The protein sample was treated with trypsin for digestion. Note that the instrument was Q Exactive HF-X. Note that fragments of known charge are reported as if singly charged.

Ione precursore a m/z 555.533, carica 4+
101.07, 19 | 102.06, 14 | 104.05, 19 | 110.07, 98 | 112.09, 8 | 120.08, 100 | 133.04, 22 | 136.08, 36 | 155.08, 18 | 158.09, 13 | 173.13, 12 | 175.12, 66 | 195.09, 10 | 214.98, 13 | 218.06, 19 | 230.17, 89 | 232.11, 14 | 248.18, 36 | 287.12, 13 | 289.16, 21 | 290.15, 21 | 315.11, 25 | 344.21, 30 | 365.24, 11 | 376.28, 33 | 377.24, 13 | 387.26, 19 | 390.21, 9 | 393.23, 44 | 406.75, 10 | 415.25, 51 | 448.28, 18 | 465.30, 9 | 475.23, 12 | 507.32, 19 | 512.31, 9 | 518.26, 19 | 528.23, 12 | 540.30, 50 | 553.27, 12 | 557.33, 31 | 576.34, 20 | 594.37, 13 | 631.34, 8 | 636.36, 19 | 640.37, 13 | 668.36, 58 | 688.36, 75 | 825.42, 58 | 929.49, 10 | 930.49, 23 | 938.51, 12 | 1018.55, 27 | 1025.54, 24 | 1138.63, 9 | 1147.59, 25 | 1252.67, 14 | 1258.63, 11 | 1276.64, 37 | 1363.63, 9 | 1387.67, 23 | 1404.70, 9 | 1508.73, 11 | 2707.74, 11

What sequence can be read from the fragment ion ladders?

Precursor neutral mass is 2218.103 Da (m/z 555.533, charge state 4+).

y ladder, read from the C-terminal end, beginning with water plus a proton (19.018):
y1 175.12: +156.10 = R
y2 289.16: +114.04 = N
y? 475.23: +186.07 = possibly W, or A + D, or E + G
y? 1018.55: +543.32 = possibly K(+229.16) + W
y? 1147.59: +129.04 = E
y? 1276.64: +129.05 = E
y? 1404.70: +128.06 = Q
Difference between MH+ and the last y ion: 814.41 = an unassigned stretch

Starting from a proton (1.007), the b series reads from the N-terminus:
b1 393.23: +392.22 = Y with the terminal +229.16
b2 540.30: +147.07 = F
b3 668.36: +128.06 = Q

b 668.36 plus y 1404.70 differs from the neutral mass plus two protons by 147.06 = F

The steps fix [+229.1629]-YFQFQEE[gap 543.32][gap 186.07]NR, where a mass stands for residues that they leave open.

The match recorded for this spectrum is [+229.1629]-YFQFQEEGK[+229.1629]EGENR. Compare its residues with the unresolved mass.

- GK[+229.1629]E: calculated 543.322, observed 543.32
- GE: calculated 186.064, observed 186.07
The peptide's calculated mass is 2218.106 Da.

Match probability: 99%
What each peak is: 120.08 -> imm F | 230.17 -> intact tag | 175.12 -> y1 | 668.36 -> b3 | 540.30 -> b2 | 393.23 -> b1 | 1276.64 -> y9 | 136.08 -> imm Y | 1018.55 -> y7 | 1147.59 -> y8 | 1387.67 -> y10-NH3 | 289.16 -> y2 | 101.07 -> imm Q | 102.06 -> imm E | 640.37 -> a3 | 158.09 -> y1-NH3 | 475.23 -> y4 | 1258.63 -> y9-H2O | 365.24 -> a1 | 512.31 -> a2 | 1404.70 -> y10 | 112.09 -> imm R-NH3